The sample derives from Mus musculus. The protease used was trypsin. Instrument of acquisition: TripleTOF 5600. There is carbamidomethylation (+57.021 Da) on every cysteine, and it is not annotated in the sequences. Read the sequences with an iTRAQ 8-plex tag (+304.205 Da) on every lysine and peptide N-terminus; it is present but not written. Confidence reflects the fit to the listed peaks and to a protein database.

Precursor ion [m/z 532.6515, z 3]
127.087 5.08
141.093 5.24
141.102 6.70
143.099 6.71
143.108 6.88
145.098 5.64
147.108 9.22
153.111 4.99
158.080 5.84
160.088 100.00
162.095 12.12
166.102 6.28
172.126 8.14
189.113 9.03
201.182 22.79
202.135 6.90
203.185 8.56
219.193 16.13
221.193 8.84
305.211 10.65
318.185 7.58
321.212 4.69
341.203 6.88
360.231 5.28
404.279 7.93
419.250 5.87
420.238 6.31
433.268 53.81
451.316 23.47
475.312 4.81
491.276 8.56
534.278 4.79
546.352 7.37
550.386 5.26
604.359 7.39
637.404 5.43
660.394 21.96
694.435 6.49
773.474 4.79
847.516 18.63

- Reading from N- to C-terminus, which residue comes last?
  K, lysine.

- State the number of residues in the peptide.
  Peptide length = 9 residues.

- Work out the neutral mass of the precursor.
  First m/z − 1.00728, then × 3: 1594.933 Da.

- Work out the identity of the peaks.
  - y1, 451.316
- y2, 550.386
- y4, 694.435
- b1, 433.268
- b2, 546.352
- b3, 660.394
- b4, 773.474
- cleaved tag, 305.211

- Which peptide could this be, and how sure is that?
  QINLEGSVK
Probability correct: 0.99

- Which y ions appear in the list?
  y1, y2 and y4.

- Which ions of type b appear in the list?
  b1, b2, b3 and b4.